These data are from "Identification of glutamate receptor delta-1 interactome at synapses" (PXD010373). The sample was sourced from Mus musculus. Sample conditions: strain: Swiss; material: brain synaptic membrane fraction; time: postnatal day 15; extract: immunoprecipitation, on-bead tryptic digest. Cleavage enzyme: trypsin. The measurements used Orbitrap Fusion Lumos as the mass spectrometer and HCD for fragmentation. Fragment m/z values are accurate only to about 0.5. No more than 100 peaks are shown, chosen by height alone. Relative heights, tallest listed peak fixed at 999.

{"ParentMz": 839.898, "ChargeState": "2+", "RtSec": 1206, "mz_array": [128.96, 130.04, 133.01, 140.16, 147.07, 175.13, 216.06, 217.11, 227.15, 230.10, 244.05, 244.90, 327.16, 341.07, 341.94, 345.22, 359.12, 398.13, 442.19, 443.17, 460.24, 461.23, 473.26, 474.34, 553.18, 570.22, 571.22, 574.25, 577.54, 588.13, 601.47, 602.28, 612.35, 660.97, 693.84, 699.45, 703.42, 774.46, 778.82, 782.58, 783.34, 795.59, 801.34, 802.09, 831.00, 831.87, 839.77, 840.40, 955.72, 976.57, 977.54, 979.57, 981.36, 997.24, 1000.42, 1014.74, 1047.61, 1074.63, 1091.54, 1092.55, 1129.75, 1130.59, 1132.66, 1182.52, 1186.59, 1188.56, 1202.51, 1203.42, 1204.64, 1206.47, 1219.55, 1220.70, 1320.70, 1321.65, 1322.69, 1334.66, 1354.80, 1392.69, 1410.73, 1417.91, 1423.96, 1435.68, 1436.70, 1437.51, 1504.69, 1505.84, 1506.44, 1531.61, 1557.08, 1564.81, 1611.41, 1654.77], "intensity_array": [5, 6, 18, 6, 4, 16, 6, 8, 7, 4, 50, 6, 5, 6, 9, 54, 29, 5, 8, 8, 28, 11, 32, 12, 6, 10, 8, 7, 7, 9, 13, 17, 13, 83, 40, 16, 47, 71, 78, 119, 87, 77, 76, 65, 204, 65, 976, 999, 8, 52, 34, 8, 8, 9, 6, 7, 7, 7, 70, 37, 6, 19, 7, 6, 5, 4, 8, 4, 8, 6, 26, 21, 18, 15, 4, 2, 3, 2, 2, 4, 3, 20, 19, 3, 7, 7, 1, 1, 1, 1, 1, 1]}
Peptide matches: {"DQDTQDTTATEKGLR": 0.99}
Modified residues: none; Molecular formula: C66H111N21O30; Matched intensity: 30%; Source protein: Neurocan core protein (Ncan, P55066); Position in protein: 23-37
Matched peaks:
- y1, 175.13
- y3, 345.22
- y4, 473.26
- y5, 602.28
- y6, 703.42
- y7, 774.46
- y9, 976.57
- y10, 1091.54
- y11, 1219.55
- y12, 1320.70
- y12^2, 660.97
- y13, 1435.68
- y14^2, 782.58
- b2, 244.05
- b3, 359.12
- b4, 460.24
- b5, 588.13
- b11, 1206.47
- b12, 1334.66
- b14, 1504.69
- y3-H2O, 327.16
- y10-NH3, 1074.63
- b2-NH3, 227.15
- b3-H2O, 341.07
- b4-H2O, 442.19
- b4-NH3, 443.17
- b5-H2O, 570.22
- b11-H2O, 1188.56
- a2, 216.06
- p-H2O^2, 831.00
- b4 M+1, 461.23
- y4 M+1, 474.34
- y9 M+1, 977.54
- y10 M+1, 1092.55
- y11 M+1, 1220.70
- y12 M+1, 1321.65
- y13 M+1, 1436.70
- b14 M+1, 1505.84